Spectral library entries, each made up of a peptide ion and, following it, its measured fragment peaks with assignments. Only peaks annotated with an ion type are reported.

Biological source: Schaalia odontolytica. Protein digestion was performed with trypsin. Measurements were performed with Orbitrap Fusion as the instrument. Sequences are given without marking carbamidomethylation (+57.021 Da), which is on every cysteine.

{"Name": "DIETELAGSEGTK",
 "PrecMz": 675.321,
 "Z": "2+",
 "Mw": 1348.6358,
 "MZ": [129.102, 201.123, 229.118, 242.150, 243.133, 305.182, 358.160, 441.197, 570.238, 578.278, 649.315, 762.398, 891.440, 992.490, 1103.523, 1121.530],
 "int": [66, 1000, 538, 127, 115, 87, 102, 111, 79, 741, 804, 712, 526, 898, 218, 794],
 "ion": ["y1-H2O", "a2", "b2", "int. LAG", "int. IE", "y3", "b3", "b4-H2O", "b5-H2O", "y6", "y7", "y8", "y9", "y10", "y11-H2O", "y11"]}
Chance of being right: 90%